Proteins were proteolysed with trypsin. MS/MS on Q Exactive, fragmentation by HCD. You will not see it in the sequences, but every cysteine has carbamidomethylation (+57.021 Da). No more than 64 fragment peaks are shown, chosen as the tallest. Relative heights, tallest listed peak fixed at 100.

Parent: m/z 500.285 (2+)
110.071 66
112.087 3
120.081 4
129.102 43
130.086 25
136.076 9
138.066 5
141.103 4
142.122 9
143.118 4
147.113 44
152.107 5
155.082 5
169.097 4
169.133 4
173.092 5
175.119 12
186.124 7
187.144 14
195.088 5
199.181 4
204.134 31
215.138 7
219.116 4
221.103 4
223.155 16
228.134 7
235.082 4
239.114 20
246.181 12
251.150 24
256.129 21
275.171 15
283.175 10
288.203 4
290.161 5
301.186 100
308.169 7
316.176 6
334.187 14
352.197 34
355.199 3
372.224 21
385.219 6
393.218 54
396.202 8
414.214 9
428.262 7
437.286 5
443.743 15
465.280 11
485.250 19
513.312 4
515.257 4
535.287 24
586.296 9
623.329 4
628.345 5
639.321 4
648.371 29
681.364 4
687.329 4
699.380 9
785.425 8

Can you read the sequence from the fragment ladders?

Precursor record: m/z 500.285 | charge 2+ | neutral mass 998.555 Da.

y ladder (C-terminus first), start = water + proton (19.018):
y1 147.113: +128.095 = K
y2 204.134: +57.021 = G
y3 301.186: +97.052 = P
y4 372.224: +71.038 = A
y5 535.287: +163.063 = Y
y6 648.371: +113.084 = L/I
y7 785.425: +137.054 = H
Difference between MH+ and the last y ion: 214.14 = a gap (could be L/I + T, in either order)

The b ladder begins at 1.007 (a proton) and is read from the N-terminus:
b2 215.138: +214.131 = a gap (could be L/I + T, in either order)
b3 352.197: +137.059 = H
b4 465.280: +113.083 = L/I
b5 628.345: +163.065 = Y
b6 699.380: +71.035 = A
Interval from the last b ion to the full peptide (MH+ less H2O): 282.17 = an unresolved gap

The steps fix [gap 214.131]HLYAPGK, where a mass stands for residues that they leave open. L stands for leucine or isoleucine, which have the same mass.

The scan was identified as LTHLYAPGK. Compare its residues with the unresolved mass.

LT weighs 214.132, for the gap of 214.131.
The whole peptide comes to 998.555 Da, against 998.555 measured.

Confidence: 99%
Peak labels: y3+ 301.186, imm. H 110.071, y7++ 393.218, y1+ 147.113, y1-H2O+ 129.102, b3+ 352.197, y2+ 204.134, y6+ 648.371, y1-NH3+ 130.086, int HL 251.150, y5+ 535.287, y4+ 372.224, int TH 239.114, int HLYA 485.250, int HL-CO 223.155, y8++ 443.743, a2+ 187.144, b3-H2O+ 334.187, b4+ 465.280, y3-H2O+ 283.175, b6+ 699.380, imm. Y 136.076, int HLY 414.214, y7+ 785.425, y2-H2O+ 186.124, b2+ 215.138, y6-NH3++ 316.176, int PG 155.082, a4+ 437.286, b5+ 628.345, int TH-H2O 221.103, int AP 169.097, int AP-CO 141.103, int THLY 515.257, y4-NH3+ 355.199